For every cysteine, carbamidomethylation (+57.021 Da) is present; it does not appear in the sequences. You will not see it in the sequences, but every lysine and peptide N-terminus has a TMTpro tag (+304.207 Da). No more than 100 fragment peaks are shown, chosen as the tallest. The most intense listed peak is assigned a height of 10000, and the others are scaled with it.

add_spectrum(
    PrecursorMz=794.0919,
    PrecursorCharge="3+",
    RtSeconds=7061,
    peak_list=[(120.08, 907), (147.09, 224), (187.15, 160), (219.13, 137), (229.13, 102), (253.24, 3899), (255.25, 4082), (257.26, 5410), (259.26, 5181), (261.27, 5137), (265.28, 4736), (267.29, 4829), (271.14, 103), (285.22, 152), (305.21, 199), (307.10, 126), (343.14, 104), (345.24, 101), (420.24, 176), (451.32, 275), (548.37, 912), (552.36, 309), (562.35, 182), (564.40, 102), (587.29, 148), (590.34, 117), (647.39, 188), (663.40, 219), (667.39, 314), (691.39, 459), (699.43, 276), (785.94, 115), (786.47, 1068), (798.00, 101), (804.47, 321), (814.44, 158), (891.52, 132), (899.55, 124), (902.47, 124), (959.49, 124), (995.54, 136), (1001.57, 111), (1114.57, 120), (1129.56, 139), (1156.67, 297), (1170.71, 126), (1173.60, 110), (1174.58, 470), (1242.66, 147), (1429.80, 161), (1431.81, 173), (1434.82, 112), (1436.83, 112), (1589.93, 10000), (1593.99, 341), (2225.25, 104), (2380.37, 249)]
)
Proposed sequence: QFSFSGNTLVSSSADPK, 90%
Modified residues: only the fixed ones
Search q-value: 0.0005
Precursor neutral mass: 2379.254 Da
Interpreted peaks: 451.32 (y1), 548.37 (y2), 663.40 (y3), 995.54 (y7), 667.39 (b3), 814.44 (b4), 1173.60 (b8), 120.08 (immonium F)

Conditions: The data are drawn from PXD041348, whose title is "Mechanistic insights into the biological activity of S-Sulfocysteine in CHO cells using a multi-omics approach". Sample species: Cricetulus griseus. Conditions of this sample: run type: fraction series; strain: CHO-K1 GS; material: cells; extract: tryptic peptides, high pH reversed-phase fraction; fraction: fraction 3. The enzyme used for digestion was trypsin. The measurements were made on timsTOF Pro.